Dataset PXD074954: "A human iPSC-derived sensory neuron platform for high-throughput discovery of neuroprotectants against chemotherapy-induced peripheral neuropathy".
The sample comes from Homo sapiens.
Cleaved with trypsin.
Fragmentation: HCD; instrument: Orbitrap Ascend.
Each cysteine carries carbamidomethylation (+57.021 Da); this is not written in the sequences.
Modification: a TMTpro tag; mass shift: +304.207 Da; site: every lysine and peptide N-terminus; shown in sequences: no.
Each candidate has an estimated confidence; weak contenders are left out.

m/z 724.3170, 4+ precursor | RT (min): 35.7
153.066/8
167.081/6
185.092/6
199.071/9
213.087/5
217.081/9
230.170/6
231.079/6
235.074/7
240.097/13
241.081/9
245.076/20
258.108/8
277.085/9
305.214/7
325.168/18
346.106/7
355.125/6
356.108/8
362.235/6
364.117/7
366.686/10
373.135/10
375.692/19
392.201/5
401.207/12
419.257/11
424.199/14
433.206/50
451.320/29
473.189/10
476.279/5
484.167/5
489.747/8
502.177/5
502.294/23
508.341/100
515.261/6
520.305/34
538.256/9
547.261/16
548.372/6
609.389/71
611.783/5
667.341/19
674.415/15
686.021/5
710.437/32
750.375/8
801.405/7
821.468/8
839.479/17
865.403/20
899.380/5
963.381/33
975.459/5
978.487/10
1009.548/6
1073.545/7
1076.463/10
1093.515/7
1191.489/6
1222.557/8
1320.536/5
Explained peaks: y1 +K (451.320), y2 +G (508.341), y3 +T (609.389), y4 +T (710.437), y5 +E (839.479), y7 +SM[Oxidation] (1073.545), b1 +G (362.235), b2 +G (419.257), b3 +T (520.305), b4 +M[Oxidation] (667.341), b6 +T[Phospho]D (963.381), b7 +L (1076.463), b8 +D (1191.489), b9 +E (1320.536), y5-H2O (821.468), y7-CH4SO (1009.548), b3-H2O (502.294), b5-H3PO4 (750.375), b6-H3PO4 (865.403), b6-CH4SO (899.380), b7-H3PO4 (978.487), b8-H3PO4 (1093.515), b9-H3PO4 (1222.557), int. ES-H2O (199.071), int. ES (217.081), int. SM[Oxidation] (235.074), int. EQ-H2O (240.097), int. DE (245.076), int. EQ (258.108), int. M[Oxidation]E (277.085), int. ESM[Oxidation]-H2O (346.106), int. DEQ-H2O (355.125), int. ESM[Oxidation] (364.117), int. DEQ (373.135), int. DLDE (473.189), int. DEQE (502.177), cleaved tag (305.214)
Match: GGTM[Oxidation]T[Phospho]DLDEQEDESM[Oxidation]ETTGK [good]; alternatively GGT[Phospho]M[Oxidation]TDLDEQEDESM[Oxidation]ETTGK [speculative]
Too few site-determining ions to place the modification firmly.
Modified residues: oxidation on M4, phosphorylation on T5 and oxidation on M15 | Molecular formula: C100[13C]14H187N24[15N]4O52PS2 | Monoisotopic mass: 2893.2379 Da | Explained intensity: 69% | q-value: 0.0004 | Protein: SWI/SNF complex subunit SMARCC2 (SMARCC2, Q8TAQ2) | Position in protein: 374-393 | Protein's organism: Homo sapiens | Precursor neutral mass: 2893.239 Da | Stretches of unproven order: T5-D6, Q10-E13, S14-M15